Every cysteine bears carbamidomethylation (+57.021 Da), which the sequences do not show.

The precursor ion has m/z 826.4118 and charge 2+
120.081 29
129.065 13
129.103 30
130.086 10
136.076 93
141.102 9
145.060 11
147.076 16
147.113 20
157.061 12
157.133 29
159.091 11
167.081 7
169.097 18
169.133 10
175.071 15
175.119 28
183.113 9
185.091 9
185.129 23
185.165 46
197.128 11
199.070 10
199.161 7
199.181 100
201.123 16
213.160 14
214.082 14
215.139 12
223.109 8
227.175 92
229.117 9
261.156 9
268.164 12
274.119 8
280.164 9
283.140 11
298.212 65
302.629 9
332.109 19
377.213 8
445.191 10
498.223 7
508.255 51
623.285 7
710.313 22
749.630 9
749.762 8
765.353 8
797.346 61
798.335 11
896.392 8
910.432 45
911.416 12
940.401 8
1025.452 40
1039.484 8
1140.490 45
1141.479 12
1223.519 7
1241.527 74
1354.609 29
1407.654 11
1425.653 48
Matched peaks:
175.119	y1
377.213	y3
508.255	y4
623.285	y5
710.313	y6
797.346	y7
910.432	y8
1025.452	y9
1140.490	y10
1241.527	y11
1354.609	y12
1425.653	y13
227.175	b2
298.212	b3
1223.519	y11-H2O
1407.654	y13-H2O
199.181	a2
147.076	internal SS-CO
157.061	internal SS-H2O
157.133	internal IA-CO
175.071	internal SS
183.113	internal IS-H2O
185.129	internal IA
197.128	internal LT-H2O
201.123	internal IS
215.139	internal LT
229.117	internal DI
332.109	internal TDD
445.191	internal LTDD
Call: LIALTDDISSDMTTR, 99%
Mods: none
Theoretical neutral mass: 1650.8135 Da
Precursor error: -2.7 ppm
Explained intensity: 64%
Backbone bonds with an ion: 12 of 14
Protein: 26S proteasome regulatory subunit RPN1, putative (PF3D7_0205900, O96153)
Measured neutral mass: 1650.809 Da
Cleavage: one end was not made by the enzyme
Residues whose order the peaks leave open: none

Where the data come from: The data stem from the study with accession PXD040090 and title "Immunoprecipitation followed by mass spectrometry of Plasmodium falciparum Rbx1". The material is from Plasmodium falciparum 3D7. Recorded for this sample: genotype: episomal PfRbx1-myc expression; treatment: Myc-Trap immunoprecipitation; extract: anti-Myc immunoprecipitate eluate. Enzyme used for proteolysis: trypsin. Spectra were recorded on Q Exactive HF using HCD fragmentation.